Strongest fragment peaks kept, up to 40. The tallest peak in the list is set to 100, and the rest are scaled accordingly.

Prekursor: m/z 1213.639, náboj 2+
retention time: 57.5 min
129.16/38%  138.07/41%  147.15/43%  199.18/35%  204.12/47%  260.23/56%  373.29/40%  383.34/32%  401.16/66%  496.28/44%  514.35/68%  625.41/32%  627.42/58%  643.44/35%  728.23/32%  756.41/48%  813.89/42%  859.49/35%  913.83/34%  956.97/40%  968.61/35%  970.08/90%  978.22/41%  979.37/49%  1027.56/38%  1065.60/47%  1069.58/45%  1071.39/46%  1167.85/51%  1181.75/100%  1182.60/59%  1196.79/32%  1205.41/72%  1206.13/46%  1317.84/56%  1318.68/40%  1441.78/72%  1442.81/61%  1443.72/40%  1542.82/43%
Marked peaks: 147.15 (y1 +K), 260.23 (y2 +I), 373.29 (y3 +I), 1441.78 (y12), 1542.82 (y13 +T), 956.97 (y16^2 +LEQ), 401.16 (b4), 514.35 (b5 +L), 627.42 (b6 +L), 756.41 (b7 +E), 978.22 (b17^2), 1027.56 (b18^2 +V), 129.16 (y1-H2O), 496.28 (b5-H2O), 1065.60 (b10-NH3), 1442.81 (y12+i)
Proposed peptides:
  ALDTLLEQTPKEDDEQQVIIK (confidence 99%)
Modified residues: none
Molecular formula: C105H176N26O39
Explained intensity: 42%
Bonds covered: 10 of 20
Species: Mus musculus
Observed mass: 2425.263 Da
Residues whose order the peaks leave open: A1-T4, P10-Q17

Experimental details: The sample is from Mus musculus. Sample details: strain: Swiss; material: brain synaptic membrane fraction; time: postnatal day 15; extract: immunoprecipitation, on-bead tryptic digest. The peptides result from digestion with trypsin. The peptide ions were fragmented by HCD; the mass spectrometer was Orbitrap Fusion Lumos. MS2 resolution: low (0.5 m/z tolerance).